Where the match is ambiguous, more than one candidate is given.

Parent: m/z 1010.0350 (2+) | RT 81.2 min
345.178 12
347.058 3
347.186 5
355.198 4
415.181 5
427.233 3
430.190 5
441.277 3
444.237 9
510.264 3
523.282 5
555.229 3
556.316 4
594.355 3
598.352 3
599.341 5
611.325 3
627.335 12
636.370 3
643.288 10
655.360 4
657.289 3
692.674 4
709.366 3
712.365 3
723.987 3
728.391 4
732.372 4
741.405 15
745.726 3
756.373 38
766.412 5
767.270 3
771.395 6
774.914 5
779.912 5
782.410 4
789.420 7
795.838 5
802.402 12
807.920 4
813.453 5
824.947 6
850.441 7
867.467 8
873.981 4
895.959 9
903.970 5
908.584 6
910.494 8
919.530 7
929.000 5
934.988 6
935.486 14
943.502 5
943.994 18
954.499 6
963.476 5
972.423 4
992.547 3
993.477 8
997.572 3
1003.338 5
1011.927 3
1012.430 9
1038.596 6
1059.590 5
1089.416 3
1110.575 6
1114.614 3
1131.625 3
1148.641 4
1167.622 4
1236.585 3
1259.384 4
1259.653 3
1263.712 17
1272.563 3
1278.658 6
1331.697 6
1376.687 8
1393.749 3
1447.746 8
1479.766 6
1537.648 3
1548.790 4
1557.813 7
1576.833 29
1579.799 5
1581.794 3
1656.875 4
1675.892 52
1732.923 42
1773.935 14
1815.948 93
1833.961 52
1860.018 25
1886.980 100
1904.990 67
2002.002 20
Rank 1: IVDLGEEPEKPAPSLVGTAP
Est. probability: 0.90
Monoisotopic mass: 2018.0572 Da; Explained intensity: 36%; Cleavages seen: 8 of 19; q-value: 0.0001; Observed mass: 2018.055 Da; Residues whose order the peaks leave open: I1-V2, D3-L4, G5-E6, P8-K10, P11-A12, P13-L15, G17-P20
Peak assignments: 345.178 = y4, 444.237 = y5, 741.405 = y8, 1263.712 = y13, 903.970 = y18^2+, 441.277 = b4, 627.335 = b6, 756.373 = b7, 1110.575 = b10, 1278.658 = b12, 1148.641 = y12-H2O, 1557.813 = b15-H2O, 779.912 = b15-NH3^2+, 1656.875 = b16-H2O, 1815.948 = b18-NH3, 1886.980 = b19-NH3, 943.502 = b19-H2O^2+, 943.994 = b19-NH3^2+, 599.341 = a6, 355.198 = int(PEK), 415.181 = int(DLGE)

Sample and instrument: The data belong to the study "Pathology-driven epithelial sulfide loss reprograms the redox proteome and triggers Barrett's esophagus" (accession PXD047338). The sample comes from Homo sapiens. Sample details: material: esophageal biopsy. Digestion was done with trypsin. Spectra were acquired on timsTOF Pro 2.